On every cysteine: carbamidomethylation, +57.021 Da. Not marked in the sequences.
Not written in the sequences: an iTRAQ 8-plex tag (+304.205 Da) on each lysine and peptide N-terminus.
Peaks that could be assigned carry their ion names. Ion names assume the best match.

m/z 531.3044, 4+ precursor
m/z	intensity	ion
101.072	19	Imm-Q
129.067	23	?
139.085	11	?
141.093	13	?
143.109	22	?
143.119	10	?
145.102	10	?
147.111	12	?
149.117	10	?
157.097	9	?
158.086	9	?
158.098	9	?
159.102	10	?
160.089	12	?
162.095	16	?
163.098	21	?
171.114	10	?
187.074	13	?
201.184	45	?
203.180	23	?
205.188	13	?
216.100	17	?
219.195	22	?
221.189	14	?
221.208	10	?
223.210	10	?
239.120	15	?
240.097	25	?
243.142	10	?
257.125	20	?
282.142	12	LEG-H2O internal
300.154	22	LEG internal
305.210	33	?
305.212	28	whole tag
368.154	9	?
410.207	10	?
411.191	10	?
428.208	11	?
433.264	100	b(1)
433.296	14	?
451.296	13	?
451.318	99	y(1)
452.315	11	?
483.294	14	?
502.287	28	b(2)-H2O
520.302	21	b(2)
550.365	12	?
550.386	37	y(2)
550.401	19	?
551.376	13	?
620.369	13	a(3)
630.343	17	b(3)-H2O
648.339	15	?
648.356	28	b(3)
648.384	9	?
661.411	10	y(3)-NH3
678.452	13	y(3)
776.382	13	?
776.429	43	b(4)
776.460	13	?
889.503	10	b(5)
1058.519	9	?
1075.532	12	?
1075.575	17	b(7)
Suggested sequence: QSQQLEGLQQQVK
Confidence: secure, 99%
Modifications: only the fixed ones
Calculated mass: 2121.2003 Da
Matched intensity: 43%
Bonds covered: 9 of 12
Species: Felis catus
Neutral mass: 2121.188 Da

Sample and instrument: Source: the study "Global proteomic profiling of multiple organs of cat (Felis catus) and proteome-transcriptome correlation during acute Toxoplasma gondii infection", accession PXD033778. This one is from Felis catus. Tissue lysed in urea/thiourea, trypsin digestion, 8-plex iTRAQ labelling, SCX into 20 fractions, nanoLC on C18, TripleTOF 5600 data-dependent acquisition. Recorded for this sample: time: 7 days post-infection. Enzyme used for proteolysis: trypsin. Spectra were acquired on TripleTOF 5600.